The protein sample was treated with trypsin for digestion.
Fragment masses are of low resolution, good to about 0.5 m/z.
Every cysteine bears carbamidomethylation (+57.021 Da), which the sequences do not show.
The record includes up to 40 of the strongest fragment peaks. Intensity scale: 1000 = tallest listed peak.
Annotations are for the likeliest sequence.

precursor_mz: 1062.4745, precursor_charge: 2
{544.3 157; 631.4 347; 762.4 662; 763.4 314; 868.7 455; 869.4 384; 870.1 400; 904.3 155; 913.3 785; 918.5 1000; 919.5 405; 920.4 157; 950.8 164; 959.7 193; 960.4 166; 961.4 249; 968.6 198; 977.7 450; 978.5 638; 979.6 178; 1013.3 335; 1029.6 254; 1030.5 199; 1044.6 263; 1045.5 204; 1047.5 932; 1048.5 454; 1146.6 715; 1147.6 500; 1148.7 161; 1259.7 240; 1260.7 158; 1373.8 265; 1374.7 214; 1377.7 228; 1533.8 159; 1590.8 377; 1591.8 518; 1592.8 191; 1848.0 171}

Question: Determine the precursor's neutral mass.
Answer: With 1.00728 as the proton mass, (m/z − 1.00728) × 2 = 2122.934 Da.

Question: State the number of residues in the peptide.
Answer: 19 residues.

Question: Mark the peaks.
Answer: 544.3: y4, 631.4: y5, 762.4: y6, 763.4: y6 isotope, 869.4: y15++, 913.3: y16++, 918.5: y8, 919.5: y8 isotope, 961.4: b9-NH3, 968.6: y17-H2O++, 977.7: y17++, 978.5: b9, 979.6: b9 isotope, 1013.3: y18++, 1029.6: y9-H2O, 1047.5: y9, 1048.5: y9 isotope, 1146.6: y10, 1147.6: y10 isotope, 1259.7: y11, 1260.7: y11 isotope, 1373.8: y12, 1374.7: y12 isotope, 1533.8: y13, 1590.8: y14

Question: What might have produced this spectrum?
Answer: {"VAESFGCNLVEGVMSHEMK": "99%"}

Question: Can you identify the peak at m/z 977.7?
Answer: The ion y17++ gives the peak at m/z 977.7; it corresponds to the last 17 residues (ESFGCNLVEGVMSHEMK), charge 2+.

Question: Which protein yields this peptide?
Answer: Peptidase M24 domain-containing protein (CHLRE_13g604650v5, A8JAW4), residues 170 to 188.

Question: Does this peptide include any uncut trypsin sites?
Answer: Missed cleavages: none.